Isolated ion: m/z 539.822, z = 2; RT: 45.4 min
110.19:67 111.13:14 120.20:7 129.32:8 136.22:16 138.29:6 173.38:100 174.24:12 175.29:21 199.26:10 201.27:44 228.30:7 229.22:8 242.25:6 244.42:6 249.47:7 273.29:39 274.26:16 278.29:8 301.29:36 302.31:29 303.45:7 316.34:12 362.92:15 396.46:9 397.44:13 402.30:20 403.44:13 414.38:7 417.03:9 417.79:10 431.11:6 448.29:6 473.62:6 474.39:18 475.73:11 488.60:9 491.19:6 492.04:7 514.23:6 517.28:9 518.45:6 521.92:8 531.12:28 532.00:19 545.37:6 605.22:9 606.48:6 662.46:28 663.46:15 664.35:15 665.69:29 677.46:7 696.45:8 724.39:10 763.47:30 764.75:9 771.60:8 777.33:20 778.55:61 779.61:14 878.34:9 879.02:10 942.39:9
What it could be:
  LQLHLGEIR, 0.75
  KYRITIER, 0.10
Fragment assignments under the best match:
110.19 67 H immonium
111.13 14 unassigned
120.20 7 unassigned
129.32 8 unassigned
136.22 16 unassigned
138.29 6 unassigned
173.38 100 unassigned
174.24 12 unassigned
175.29 21 y1
199.26 10 unassigned
201.27 44 unassigned
228.30 7 unassigned
229.22 8 unassigned
242.25 6 b2
244.42 6 unassigned
249.47 7 unassigned
273.29 39 unassigned
274.26 16 unassigned
278.29 8 unassigned
301.29 36 unassigned
302.31 29 unassigned
303.45 7 unassigned
316.34 12 unassigned
362.92 15 y6(2+)
396.46 9 unassigned
397.44 13 unassigned
402.30 20 unassigned
403.44 13 unassigned
414.38 7 unassigned
417.03 9 unassigned
417.79 10 unassigned
431.11 6 unassigned
448.29 6 unassigned
473.62 6 unassigned
474.39 18 y4 or b4-H2O
475.73 11 unassigned
488.60 9 unassigned
491.19 6 unassigned
492.04 7 unassigned
514.23 6 unassigned
517.28 9 unassigned
518.45 6 unassigned
521.92 8 unassigned
531.12 28 parent-H2O(2+)
532.00 19 unassigned
545.37 6 unassigned
605.22 9 unassigned
606.48 6 unassigned
662.46 28 b6
663.46 15 b6 13C
664.35 15 unassigned
665.69 29 unassigned
677.46 7 unassigned
696.45 8 unassigned
724.39 10 y6
763.47 30 unassigned
764.75 9 unassigned
771.60 8 unassigned
777.33 20 unassigned
778.55 61 unassigned
779.61 14 unassigned
878.34 9 unassigned
879.02 10 unassigned
942.39 9 unassigned

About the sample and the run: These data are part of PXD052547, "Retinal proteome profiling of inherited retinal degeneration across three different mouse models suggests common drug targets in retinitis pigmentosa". The material is from Mus musculus. The sample: material: retina; genotype: RhoP23H/WT heterozygous; health: retinitis pigmentosa model (autosomal dominant). The proteins underwent trypsin digestion. Instrument and fragmentation method: Orbitrap Fusion Lumos, HCD. Expect fragment mass errors of up to 0.5 m/z.